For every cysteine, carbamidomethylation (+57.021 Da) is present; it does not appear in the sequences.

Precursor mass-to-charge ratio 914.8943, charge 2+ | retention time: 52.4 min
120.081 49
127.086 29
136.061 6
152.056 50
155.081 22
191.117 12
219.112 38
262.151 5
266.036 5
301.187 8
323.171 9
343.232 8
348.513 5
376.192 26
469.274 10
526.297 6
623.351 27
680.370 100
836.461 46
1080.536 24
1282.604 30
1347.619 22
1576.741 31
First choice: FAFS(+79.97)SEDEGVGPGPAGPK (50%); or FAFSS(+79.97)EDEGVGPGPAGPK (35%)
Protein match: Microtubule-associated serine/threonine-protein kinase 3 (MAST3, O60307) | Residues: 789-806 | Precursor neutral mass: 1827.774 Da
Peak identities for the leading candidate: 301.19 y3, 469.27 y5, 526.30 y6, 623.35 y7, 680.37 y8, 836.46 y10, 1080.54 y12, 219.11 b2, 191.12 a2, 127.09 int. GP-CO, 155.08 int. GP, 323.17 int. PGPA, 120.08 immonium F

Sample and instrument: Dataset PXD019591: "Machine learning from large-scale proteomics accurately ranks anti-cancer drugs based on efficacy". This sample is of Homo sapiens origin. Protein digestion was performed with trypsin. Spectrometer: Q Exactive Plus.